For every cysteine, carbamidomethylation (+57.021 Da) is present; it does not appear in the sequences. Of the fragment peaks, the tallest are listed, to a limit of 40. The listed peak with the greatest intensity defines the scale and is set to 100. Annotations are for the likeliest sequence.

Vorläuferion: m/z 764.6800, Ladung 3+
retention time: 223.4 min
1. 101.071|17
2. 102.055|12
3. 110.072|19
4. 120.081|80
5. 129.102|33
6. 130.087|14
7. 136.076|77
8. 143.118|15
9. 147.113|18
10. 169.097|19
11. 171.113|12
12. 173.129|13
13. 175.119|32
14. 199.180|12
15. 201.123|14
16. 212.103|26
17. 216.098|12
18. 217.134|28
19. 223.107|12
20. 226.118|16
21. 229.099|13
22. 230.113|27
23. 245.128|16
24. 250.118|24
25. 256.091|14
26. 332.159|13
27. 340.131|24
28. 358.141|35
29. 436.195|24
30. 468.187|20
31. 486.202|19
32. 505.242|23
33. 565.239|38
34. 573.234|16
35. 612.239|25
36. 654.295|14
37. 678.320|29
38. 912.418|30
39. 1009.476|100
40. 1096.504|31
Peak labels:
175.119	y1 +R
436.195	y3 +TC
565.239	y4 +E
678.320	y5 +L
912.418	y7 +FS
1009.476	y8 +P
505.242	y8++
1096.504	y9 +S
486.202	b4-NH3
573.234	b5-NH3
143.118	int. GI-CO
171.113	int. GI
173.129	int. SL-CO
201.123	int. SL
212.103	int. TQ-H2O
216.098	int. QS
217.134	int. PF-CO
230.113	int. TQ
245.128	int. PF
332.159	int. SPF
101.071	immonium Q
102.055	immonium E
120.081	immonium F
136.076	immonium Y
First choice: CLTQSGIN[+0.9840]GTYSPFSLETCR
Assignment confidence: uncertain
Next best: CLTQ[+0.9840]SGINGTYSPFSLETCR (outside chance)
Localization is not certain.

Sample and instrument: The sample was obtained from Homo sapiens. Sample details: material: peripheral blood mononuclear cells; treatment: inflammatory stimulation; extract: cytoplasmic protein fraction; method: Q Exactive, shotgun LC-MS/MS. Proteins were cut into peptides with trypsin. Fragmented by HCD.